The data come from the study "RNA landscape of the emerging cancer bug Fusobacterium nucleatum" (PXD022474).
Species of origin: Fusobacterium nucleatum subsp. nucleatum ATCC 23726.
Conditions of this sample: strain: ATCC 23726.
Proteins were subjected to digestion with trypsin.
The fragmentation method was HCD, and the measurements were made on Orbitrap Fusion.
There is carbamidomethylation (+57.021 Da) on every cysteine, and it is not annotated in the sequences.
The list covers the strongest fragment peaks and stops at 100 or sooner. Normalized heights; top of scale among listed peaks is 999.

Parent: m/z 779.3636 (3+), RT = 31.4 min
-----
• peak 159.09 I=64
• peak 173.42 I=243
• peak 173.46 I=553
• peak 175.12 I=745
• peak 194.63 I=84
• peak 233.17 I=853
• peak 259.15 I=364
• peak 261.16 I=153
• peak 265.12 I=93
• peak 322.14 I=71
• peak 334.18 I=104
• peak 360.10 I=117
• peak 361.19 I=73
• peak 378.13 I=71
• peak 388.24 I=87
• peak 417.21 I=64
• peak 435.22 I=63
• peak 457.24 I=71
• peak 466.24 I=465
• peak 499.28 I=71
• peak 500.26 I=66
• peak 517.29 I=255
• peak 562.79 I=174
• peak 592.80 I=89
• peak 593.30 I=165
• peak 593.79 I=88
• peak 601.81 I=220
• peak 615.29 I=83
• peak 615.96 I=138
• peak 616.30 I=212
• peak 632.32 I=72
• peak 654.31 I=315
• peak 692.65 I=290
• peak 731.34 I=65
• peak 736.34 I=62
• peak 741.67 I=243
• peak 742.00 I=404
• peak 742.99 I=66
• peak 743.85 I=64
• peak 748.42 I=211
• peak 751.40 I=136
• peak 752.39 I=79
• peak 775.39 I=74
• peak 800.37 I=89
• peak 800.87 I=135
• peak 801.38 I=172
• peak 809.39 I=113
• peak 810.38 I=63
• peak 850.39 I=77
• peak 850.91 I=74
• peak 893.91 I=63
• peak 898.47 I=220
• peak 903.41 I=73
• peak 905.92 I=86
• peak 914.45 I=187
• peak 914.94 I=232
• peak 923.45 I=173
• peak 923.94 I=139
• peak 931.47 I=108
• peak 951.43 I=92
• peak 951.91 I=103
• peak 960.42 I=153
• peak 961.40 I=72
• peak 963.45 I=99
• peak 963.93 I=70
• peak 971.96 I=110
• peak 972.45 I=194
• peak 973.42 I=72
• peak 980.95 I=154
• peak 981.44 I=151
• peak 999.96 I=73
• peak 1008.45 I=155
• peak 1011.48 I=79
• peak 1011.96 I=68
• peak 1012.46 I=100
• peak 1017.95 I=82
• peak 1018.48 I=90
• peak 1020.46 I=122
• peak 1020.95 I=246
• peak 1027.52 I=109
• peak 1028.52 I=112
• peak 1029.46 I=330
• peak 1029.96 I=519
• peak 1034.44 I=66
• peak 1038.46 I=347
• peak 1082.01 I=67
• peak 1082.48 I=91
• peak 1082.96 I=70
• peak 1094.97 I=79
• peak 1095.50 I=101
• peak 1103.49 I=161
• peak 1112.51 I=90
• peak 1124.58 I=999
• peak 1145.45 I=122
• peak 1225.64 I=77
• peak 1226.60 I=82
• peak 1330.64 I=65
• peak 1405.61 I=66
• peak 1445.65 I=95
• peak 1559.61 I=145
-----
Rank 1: LFN(deam)DEVNWDRDWLDEGRR 90%
Precursor error: +3.1 ppm
Intensity explained: 52%
Protein: Metallo-beta-lactamase domain protein (HMPREF0397_1186, D5RDA1)
Organism: Fusobacterium nucleatum
Observed mass: 2335.069 Da
Order taken from the database: E5-V6, N7-D9, R10-D11, W12-L13, G16-R17
Interpreted peaks: immonium W at 159.09, y1 at 175.12, y3^2 at 194.63, a2 at 233.17, y4^2 at 259.15, b2 at 261.16, internal N(deam)DE at 360.10, internal FN(deam)D at 378.13, y3 at 388.24, y7-H2O^2 at 457.24, y7^2 at 466.24, y4-H2O at 499.28, y4-NH3 at 500.26, y4 at 517.29, y9-H2O^2 at 592.80, y9-NH3^2 at 593.30, y9^2 at 601.81, y5-NH3 at 615.29, y5 at 632.32, y15^3 at 654.31, y16^3 at 692.65, y17^3 at 741.67, y17^3 13C at 742.00, y11-NH3^2 at 743.85, y12-H2O^2 at 800.37, y12-NH3^2 at 800.87, y12^2 at 809.39, y13-NH3^2 at 850.39, y7-NH3 at 914.45, y14-NH3^2 at 914.94, y14^2 at 923.45, y7 at 931.47, y15-H2O^2 at 971.96, y15-NH3^2 at 972.45, y15^2 at 980.95, y8-NH3 at 1029.46, y16-NH3^2 at 1029.96, y16^2 at 1038.46, y17-NH3^2 at 1103.49, b11 at 1405.61